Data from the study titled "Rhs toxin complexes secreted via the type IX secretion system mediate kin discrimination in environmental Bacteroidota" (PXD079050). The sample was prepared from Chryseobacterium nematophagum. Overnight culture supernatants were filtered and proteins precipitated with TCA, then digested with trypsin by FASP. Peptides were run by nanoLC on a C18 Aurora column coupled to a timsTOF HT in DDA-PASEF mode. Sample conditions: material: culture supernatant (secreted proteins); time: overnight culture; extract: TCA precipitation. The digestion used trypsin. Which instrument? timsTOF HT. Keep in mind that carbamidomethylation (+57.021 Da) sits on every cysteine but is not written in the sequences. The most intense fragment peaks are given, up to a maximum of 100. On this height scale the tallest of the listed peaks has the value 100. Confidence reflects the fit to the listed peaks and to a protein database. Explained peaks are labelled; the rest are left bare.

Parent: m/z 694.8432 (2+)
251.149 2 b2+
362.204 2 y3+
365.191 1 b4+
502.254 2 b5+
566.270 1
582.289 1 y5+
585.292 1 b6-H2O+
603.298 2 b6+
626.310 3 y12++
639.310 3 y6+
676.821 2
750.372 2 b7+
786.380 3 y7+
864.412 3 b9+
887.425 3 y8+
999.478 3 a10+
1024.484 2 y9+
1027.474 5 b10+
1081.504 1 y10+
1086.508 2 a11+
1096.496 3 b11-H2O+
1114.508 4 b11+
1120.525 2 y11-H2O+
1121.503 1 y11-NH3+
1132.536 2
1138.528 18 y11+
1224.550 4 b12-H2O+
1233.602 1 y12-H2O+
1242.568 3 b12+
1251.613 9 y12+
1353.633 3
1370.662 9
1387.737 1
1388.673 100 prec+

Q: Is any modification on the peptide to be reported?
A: None to report.

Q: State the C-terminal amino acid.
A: Lysine, symbol K.

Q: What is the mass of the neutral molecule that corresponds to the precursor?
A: M = (m/z − 1.00728) × 2 = 1387.672 Da.

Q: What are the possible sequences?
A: HIGGHTFGGYSQK (0.99)